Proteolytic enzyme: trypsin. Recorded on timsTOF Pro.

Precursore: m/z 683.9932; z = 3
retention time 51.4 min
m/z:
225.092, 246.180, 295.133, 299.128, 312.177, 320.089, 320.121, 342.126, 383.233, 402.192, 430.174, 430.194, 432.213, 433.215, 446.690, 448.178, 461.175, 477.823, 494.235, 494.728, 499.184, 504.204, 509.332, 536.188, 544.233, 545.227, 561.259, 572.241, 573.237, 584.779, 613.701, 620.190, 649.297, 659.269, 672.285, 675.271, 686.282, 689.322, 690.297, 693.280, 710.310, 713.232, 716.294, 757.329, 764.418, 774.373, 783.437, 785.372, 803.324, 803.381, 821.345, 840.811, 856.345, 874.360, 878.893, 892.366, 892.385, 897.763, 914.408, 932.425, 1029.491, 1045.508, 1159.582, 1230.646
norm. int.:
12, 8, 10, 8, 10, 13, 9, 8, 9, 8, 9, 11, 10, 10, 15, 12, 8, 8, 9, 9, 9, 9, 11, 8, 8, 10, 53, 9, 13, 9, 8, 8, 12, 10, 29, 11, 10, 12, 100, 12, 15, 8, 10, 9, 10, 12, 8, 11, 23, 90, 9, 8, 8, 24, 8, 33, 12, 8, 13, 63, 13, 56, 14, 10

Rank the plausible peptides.
1. SQTMSSAQALLELEEQER (confidence 0.99)

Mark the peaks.
299.13 → b(3)-H2O
402.19 → y(6)^2
430.17 → b(4)-H2O
432.21 → y(3)
448.18 → b(4)
544.23 → y(4)-NH3
561.26 → y(4)
672.29 → y(5)-H2O
675.27 → b(7)-H2O
690.30 → y(5)
693.28 → b(7)
785.37 → y(6)-H2O
803.32 → b(8)-H2O
803.38 → y(6)
821.35 → b(8)
874.36 → b(9)-H2O
892.39 → b(9)
914.41 → y(7)-H2O
932.43 → y(7)
1045.51 → y(8)

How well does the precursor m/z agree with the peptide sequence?
The m/z should be 683.9968 in theory, so the error is -5.2 ppm.